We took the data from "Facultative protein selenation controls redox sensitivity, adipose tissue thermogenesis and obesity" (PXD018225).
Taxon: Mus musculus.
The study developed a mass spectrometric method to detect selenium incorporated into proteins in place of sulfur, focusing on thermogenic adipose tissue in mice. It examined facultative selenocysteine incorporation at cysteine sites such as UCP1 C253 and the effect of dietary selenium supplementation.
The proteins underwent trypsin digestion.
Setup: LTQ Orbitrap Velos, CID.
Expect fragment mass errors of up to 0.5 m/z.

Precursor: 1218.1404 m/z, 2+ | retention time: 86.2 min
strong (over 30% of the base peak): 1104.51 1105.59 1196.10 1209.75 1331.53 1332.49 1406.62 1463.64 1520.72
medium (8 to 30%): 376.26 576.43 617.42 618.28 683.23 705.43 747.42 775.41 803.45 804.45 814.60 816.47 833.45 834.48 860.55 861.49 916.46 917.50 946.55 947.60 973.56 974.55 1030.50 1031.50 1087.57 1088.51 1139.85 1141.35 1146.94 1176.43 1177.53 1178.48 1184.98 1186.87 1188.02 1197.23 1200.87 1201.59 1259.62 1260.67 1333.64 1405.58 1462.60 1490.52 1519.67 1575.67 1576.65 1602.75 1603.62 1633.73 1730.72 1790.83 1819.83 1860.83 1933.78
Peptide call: [TMT6plex]-SWNWLNGEDSAIQETVK[TMT6plex] - 99%
Precursor mass error: +5.3 ppm | Bond coverage: 11 of 16 | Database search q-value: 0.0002 | Protein match: Growth arrest-specific protein 6 (Gas6, Q61592) | Location: 444-460 | Observed mass: 2434.266 Da | Residues the ladder does not order: S1-N3, E8-D9, S10-A11, T15-V16
Ion assignments:
376.26  y1
576.43  y3
617.42  b3
705.43  y4
775.41  a4
803.45  b4
804.45  b4 M+1
816.47  y5-NH3
833.45  y5
916.46  b5
946.55  y6
1030.50  b6
1087.57  b7
1104.51  y8
1201.59  y9-H2O
1331.53  b9
1405.58  y11
1519.67  y12
1602.75  b12
1730.72  b13